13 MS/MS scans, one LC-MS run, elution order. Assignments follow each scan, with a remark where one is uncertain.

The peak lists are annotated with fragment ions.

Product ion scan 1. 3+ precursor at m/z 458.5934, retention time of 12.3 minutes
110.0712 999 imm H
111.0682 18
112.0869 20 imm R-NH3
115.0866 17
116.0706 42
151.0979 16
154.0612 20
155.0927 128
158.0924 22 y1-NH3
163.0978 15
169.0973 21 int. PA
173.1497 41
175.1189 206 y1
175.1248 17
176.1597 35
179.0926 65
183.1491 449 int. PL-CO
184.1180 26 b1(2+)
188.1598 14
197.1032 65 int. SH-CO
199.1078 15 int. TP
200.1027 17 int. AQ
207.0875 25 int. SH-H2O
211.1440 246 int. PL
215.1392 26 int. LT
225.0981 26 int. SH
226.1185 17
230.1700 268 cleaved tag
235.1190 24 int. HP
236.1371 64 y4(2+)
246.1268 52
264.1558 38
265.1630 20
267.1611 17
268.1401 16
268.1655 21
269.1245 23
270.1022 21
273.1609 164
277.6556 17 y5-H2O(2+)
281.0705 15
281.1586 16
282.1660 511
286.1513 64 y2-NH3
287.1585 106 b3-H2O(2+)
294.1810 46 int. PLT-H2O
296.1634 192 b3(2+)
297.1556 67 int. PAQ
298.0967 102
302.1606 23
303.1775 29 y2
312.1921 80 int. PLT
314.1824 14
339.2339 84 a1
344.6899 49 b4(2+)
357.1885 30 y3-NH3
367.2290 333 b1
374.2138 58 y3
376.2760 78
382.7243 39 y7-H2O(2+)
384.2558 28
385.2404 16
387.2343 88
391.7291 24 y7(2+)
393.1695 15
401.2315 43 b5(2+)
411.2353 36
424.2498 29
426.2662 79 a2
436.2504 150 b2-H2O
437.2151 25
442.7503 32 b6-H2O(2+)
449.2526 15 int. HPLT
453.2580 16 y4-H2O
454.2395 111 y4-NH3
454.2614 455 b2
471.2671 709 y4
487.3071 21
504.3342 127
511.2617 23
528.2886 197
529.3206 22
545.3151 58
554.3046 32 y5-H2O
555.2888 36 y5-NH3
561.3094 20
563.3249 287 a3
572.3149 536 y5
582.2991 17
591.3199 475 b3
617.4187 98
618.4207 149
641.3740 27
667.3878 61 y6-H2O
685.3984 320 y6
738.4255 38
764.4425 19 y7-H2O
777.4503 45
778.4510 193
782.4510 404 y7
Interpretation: (tmt)-HSHPLTPAQR selected as M+1
Assignment confidence: 0.99

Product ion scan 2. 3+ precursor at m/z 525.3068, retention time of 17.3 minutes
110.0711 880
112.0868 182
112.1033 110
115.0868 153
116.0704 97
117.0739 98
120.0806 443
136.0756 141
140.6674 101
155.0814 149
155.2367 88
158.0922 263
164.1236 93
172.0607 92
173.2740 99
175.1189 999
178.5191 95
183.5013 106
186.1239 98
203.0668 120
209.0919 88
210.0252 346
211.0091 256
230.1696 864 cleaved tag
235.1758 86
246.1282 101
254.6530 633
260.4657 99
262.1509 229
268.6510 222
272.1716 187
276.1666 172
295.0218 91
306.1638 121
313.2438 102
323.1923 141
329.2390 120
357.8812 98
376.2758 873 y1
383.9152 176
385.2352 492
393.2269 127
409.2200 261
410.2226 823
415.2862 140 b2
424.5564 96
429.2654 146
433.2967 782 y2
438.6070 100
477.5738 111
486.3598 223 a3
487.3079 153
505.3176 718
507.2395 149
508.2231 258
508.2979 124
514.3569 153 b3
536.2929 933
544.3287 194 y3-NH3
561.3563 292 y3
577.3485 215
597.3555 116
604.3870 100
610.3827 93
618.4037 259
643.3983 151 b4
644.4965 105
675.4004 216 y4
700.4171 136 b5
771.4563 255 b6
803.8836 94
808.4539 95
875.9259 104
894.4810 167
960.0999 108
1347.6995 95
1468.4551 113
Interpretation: K(tmt)GVEGAQNQGK(tmt)
Assignment confidence: 0.98

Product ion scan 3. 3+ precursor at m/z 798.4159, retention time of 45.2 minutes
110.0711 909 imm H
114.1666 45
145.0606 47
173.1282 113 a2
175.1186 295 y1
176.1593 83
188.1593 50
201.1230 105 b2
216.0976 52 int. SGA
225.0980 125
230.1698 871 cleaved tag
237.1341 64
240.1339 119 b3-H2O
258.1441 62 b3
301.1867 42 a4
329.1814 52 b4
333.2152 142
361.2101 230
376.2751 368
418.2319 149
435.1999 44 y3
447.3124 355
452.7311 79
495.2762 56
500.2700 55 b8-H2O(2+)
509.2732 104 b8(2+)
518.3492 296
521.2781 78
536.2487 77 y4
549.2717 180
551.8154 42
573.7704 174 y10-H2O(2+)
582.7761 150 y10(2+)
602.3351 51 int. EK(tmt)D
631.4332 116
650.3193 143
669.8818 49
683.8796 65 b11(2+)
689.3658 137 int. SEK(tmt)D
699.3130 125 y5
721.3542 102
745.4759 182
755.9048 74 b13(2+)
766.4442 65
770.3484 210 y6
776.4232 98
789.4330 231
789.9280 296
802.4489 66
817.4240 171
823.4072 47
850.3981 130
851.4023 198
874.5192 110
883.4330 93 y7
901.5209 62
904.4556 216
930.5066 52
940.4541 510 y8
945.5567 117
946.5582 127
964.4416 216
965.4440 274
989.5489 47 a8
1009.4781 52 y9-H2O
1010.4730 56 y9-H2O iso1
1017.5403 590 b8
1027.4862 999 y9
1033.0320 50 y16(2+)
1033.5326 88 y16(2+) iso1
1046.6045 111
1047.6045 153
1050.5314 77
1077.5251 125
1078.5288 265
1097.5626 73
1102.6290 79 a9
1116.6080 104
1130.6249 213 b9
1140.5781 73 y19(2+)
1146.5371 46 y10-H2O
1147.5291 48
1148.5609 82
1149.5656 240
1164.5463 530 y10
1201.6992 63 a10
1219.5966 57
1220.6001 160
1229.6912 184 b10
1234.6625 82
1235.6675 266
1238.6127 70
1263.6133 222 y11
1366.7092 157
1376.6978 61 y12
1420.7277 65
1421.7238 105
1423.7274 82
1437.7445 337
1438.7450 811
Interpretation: ISGASEK(tmt)DIVHSGLAYTMER
Assignment confidence: 0.99

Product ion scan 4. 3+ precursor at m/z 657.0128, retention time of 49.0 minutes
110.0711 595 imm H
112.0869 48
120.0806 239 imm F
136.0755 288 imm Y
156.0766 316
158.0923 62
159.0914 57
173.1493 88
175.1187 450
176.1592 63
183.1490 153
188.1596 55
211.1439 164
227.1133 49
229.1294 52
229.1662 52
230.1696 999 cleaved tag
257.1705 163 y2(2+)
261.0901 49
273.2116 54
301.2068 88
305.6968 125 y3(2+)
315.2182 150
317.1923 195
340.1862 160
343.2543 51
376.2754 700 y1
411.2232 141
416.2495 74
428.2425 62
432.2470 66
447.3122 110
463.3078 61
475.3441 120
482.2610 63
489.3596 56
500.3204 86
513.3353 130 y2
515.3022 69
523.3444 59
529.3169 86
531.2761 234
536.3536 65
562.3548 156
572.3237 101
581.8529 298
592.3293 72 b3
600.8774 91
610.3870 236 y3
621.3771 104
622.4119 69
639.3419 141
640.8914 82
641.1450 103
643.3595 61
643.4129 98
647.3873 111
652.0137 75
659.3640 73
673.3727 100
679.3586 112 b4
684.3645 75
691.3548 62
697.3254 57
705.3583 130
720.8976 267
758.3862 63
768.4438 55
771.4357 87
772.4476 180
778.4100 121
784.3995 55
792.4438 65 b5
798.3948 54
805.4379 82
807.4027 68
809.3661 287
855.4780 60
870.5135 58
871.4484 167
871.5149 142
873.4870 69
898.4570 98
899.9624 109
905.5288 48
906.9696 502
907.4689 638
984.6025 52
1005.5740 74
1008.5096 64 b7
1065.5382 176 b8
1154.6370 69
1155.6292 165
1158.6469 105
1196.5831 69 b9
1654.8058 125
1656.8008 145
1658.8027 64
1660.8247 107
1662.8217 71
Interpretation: (tmt)-SQFSLTN(deam)GMYPHK(tmt)
Assignment confidence: 0.95

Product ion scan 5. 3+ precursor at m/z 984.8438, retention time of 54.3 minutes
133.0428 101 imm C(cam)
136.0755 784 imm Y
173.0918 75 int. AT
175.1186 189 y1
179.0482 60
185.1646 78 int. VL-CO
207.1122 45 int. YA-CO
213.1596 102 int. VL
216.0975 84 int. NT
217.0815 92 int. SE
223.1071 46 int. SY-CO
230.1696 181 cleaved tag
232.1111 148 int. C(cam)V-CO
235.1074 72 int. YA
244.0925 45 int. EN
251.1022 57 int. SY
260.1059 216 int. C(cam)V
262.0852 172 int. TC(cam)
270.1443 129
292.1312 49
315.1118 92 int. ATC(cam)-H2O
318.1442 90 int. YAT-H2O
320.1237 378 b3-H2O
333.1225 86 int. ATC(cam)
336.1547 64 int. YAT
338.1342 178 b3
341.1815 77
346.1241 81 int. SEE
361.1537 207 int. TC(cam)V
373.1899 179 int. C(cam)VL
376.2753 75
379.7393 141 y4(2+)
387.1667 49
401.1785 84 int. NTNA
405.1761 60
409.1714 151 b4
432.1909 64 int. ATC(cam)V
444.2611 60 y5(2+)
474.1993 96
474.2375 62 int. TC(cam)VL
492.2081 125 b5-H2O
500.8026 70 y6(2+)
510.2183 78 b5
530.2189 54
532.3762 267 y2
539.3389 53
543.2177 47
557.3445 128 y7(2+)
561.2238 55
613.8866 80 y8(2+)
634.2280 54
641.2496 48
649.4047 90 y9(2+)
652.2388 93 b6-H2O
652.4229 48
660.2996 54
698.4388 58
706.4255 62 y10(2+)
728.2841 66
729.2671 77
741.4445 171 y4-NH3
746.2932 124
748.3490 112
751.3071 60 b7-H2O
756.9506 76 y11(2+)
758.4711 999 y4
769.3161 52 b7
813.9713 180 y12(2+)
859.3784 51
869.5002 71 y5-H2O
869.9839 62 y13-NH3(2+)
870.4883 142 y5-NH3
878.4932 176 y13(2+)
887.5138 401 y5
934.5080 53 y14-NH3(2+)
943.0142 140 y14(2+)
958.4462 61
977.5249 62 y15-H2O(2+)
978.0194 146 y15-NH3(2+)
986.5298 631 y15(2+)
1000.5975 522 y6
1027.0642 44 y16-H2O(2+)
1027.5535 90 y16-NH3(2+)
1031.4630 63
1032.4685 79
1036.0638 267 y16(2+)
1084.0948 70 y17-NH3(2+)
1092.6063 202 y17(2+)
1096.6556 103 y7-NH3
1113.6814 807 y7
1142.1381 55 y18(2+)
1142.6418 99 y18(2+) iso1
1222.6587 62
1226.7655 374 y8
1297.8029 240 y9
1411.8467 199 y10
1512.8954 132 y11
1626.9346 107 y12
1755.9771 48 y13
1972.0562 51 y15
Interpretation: SSYATC(cam)VLVSEENTNAIIIEPEK(tmt)R
Assignment confidence: 0.99

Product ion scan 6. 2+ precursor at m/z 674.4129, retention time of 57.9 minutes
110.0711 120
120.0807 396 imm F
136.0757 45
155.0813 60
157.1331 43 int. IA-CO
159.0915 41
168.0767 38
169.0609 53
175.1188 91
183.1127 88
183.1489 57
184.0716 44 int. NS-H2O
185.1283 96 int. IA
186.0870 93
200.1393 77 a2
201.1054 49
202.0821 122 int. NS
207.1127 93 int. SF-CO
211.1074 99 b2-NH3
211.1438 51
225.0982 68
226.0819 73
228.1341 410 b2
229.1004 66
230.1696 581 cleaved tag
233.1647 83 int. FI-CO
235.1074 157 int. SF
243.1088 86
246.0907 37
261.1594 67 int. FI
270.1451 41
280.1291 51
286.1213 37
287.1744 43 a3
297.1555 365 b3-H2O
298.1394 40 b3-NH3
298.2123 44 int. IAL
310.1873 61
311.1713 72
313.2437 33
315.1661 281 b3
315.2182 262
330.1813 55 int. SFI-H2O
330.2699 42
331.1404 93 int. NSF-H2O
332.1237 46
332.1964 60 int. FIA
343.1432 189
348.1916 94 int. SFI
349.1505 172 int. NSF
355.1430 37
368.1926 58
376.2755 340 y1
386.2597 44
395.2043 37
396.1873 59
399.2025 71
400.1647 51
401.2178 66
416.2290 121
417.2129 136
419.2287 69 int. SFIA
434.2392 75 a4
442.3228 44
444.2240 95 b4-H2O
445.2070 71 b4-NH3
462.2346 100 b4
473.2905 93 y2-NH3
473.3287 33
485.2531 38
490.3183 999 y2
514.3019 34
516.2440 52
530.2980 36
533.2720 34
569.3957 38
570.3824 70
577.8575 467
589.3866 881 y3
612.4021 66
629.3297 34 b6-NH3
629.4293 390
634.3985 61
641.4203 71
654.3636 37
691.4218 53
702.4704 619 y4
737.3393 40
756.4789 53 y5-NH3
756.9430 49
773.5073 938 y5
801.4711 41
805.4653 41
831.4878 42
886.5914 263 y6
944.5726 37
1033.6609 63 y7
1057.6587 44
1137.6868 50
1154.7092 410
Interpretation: LNSFIALVNK(tmt)
Assignment confidence: 0.99

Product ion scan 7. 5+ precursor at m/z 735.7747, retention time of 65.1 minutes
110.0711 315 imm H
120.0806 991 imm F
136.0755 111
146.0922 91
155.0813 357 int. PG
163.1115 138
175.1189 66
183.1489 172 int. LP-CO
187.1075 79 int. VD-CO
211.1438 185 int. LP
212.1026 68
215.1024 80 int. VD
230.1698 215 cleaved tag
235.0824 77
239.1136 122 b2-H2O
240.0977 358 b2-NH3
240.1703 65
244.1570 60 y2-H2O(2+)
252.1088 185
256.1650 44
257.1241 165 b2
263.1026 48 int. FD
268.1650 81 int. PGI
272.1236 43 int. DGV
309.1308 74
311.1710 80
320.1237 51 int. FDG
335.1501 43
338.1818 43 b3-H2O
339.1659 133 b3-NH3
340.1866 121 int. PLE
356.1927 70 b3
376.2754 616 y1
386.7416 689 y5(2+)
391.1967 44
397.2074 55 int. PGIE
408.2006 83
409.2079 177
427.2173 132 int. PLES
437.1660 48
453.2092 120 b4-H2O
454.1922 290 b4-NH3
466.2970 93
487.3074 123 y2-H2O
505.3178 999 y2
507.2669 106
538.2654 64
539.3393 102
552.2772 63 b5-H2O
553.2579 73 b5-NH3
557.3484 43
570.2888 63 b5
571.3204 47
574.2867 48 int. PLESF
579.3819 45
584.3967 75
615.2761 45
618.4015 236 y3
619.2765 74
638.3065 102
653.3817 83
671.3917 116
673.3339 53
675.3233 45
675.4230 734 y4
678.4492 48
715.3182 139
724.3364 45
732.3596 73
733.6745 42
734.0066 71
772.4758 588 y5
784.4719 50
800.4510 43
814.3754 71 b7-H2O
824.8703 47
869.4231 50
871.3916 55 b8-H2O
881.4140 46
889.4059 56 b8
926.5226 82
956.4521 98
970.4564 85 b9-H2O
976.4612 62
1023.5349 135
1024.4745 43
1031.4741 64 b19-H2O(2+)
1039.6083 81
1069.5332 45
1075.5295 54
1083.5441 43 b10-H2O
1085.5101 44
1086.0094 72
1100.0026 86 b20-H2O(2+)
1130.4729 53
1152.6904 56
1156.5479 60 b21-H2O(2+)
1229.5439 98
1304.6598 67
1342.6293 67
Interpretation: QQVDVFDGVLVC(cam)TGHHTDAHLPLESFPGIEK(tmt)
Assignment confidence: 0.90

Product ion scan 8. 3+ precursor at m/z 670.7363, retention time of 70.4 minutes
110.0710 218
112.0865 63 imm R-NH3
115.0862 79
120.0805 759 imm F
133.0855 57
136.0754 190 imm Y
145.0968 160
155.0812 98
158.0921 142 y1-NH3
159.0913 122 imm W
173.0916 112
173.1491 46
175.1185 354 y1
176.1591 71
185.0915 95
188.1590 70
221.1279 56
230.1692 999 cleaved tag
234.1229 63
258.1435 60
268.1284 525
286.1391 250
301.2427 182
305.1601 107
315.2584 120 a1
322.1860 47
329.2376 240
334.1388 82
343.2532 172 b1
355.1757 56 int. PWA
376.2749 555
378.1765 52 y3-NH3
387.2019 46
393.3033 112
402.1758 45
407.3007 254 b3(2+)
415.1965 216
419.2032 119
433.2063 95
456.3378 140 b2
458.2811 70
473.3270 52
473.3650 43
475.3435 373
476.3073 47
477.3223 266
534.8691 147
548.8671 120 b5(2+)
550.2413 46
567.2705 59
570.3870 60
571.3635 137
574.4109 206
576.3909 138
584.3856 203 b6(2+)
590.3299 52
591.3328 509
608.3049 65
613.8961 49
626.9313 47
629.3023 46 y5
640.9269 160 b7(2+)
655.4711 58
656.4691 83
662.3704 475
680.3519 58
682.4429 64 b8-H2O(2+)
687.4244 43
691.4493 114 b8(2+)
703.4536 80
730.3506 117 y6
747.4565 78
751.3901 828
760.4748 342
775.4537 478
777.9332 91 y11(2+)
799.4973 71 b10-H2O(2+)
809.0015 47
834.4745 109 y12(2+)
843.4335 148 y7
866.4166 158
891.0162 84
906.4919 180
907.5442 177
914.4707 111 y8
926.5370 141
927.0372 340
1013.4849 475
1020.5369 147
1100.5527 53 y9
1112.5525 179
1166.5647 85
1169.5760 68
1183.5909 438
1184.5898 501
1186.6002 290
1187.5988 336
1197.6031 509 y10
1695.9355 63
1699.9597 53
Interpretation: (tmt)-LLK(tmt)PWALTFSYGR
Assignment confidence: 0.99

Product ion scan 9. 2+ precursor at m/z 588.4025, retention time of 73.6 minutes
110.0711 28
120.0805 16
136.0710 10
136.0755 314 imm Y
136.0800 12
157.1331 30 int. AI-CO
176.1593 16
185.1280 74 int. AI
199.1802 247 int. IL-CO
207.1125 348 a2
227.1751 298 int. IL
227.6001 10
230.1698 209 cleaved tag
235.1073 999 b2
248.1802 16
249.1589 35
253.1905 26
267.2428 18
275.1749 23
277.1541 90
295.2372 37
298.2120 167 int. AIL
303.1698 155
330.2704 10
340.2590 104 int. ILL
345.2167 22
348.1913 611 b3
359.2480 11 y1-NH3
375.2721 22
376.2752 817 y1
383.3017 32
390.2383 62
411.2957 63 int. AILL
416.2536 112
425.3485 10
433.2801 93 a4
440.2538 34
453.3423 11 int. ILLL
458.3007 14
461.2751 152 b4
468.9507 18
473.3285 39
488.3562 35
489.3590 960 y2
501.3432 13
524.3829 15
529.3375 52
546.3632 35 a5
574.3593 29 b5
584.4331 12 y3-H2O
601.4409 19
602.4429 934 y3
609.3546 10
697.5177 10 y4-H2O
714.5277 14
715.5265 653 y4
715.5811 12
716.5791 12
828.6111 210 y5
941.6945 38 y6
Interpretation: YAILLLLK(tmt)
Assignment confidence: 0.50
Lower-ranked matches: YALLLLLK(tmt), 0.50
Mass alone cannot separate the I and L versions.

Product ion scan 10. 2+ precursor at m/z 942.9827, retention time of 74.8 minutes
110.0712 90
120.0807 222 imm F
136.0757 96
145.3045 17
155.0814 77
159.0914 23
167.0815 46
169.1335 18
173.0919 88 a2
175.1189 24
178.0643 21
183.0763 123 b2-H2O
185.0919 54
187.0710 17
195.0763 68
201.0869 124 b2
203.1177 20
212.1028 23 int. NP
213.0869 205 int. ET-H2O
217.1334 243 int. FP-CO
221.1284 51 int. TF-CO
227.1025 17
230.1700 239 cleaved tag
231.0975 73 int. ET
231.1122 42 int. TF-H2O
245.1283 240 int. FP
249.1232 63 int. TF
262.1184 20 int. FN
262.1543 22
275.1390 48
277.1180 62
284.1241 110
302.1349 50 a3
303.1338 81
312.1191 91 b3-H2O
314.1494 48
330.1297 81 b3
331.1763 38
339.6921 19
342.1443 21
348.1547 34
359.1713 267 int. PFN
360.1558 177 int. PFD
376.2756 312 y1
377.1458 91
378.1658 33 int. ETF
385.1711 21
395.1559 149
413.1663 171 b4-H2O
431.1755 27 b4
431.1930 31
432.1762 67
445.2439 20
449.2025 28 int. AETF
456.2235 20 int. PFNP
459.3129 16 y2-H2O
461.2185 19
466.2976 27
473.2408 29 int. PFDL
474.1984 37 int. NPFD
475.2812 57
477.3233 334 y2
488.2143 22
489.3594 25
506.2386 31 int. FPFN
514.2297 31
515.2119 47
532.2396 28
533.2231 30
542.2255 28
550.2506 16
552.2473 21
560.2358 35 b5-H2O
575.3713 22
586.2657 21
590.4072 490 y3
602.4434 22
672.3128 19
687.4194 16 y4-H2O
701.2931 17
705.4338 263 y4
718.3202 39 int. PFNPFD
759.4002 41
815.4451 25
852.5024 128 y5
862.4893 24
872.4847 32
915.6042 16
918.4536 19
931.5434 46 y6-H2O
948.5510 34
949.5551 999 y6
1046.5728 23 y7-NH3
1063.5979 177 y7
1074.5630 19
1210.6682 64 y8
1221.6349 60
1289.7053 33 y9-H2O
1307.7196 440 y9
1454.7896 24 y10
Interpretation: EAETFPFNPFDLTK(tmt)
Assignment confidence: 0.99

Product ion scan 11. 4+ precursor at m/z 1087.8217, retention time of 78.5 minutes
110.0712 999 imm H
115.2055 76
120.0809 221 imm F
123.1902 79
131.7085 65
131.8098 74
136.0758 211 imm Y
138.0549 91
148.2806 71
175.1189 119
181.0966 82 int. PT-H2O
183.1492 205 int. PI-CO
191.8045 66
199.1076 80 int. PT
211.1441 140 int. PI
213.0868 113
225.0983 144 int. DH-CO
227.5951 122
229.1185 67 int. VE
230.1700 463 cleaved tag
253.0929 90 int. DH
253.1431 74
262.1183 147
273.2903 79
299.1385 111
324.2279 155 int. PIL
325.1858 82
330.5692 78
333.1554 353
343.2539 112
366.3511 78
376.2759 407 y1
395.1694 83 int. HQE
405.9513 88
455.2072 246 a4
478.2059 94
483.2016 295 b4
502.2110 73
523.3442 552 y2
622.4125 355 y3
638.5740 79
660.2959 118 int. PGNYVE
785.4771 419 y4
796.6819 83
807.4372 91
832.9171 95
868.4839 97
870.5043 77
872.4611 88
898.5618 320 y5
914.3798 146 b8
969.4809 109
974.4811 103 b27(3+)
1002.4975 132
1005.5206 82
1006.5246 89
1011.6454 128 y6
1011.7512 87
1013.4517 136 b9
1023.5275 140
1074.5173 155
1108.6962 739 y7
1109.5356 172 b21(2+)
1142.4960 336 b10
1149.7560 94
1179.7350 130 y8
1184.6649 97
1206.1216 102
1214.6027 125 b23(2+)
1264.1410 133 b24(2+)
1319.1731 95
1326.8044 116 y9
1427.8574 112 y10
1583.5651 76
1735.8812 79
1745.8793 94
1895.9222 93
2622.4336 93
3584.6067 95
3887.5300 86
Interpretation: VMDHPGNYVEPTIVTGLAHDAPIVHQETFAPILYVFK(tmt)
Assignment confidence: 0.90

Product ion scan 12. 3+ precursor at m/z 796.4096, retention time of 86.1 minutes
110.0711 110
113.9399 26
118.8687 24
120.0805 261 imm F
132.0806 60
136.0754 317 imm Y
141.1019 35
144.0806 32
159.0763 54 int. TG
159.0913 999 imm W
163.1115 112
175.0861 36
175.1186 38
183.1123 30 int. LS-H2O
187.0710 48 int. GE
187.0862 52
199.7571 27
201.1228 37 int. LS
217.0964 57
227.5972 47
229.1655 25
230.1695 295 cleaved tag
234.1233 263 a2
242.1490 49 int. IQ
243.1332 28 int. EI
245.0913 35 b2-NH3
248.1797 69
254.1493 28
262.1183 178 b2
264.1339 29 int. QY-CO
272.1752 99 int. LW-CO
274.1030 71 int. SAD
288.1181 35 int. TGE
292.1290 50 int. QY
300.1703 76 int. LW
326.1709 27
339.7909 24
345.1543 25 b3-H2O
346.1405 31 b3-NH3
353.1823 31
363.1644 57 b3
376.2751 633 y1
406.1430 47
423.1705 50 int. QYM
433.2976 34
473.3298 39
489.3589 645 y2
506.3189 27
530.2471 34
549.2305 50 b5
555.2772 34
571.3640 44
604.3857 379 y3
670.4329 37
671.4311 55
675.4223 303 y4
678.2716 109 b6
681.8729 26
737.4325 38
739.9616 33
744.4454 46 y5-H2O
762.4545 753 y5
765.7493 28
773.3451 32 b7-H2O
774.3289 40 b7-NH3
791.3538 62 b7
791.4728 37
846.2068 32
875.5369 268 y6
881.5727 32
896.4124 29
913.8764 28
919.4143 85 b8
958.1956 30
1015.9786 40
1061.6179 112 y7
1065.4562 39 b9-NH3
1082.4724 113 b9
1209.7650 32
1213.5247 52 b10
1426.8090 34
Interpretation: NFTGEEIQYMLWLSADLK(tmt)
Assignment confidence: 0.99

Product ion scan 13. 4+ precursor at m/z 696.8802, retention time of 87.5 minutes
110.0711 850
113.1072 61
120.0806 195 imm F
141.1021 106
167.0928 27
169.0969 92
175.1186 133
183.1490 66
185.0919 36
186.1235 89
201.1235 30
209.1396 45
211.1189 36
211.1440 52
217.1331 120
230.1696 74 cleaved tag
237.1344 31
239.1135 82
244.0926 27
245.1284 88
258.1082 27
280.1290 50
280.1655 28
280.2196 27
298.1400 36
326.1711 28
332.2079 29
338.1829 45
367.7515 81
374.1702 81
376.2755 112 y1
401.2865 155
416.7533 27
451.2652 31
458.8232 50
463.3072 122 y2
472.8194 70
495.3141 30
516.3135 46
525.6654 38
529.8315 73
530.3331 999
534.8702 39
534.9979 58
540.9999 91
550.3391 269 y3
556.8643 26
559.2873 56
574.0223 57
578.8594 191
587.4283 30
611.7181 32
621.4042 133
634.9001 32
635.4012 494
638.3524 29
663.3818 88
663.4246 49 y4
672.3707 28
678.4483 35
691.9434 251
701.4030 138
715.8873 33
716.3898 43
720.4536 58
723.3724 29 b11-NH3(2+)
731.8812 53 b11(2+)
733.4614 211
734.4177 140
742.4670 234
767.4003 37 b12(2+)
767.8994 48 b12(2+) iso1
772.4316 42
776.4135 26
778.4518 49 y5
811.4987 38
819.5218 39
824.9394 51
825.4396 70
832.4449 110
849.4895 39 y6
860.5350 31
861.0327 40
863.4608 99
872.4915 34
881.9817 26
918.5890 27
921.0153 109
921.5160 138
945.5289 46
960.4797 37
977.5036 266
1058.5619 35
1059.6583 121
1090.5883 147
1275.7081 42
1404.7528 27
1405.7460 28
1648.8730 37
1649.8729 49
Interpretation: VFQDK(tmt)DAMLNAAFALAADISSK(tmt)
Assignment confidence: 0.90

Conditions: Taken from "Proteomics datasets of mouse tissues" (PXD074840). Source organism: Mus musculus. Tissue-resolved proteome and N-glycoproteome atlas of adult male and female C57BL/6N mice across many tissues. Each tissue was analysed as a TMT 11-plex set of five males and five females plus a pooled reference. Recorded for this sample: strain: C57BL/6N; sex: male and female mixed in TMT set. Cleaved with trypsin. Measured on Orbitrap Exploris 240 (HCD).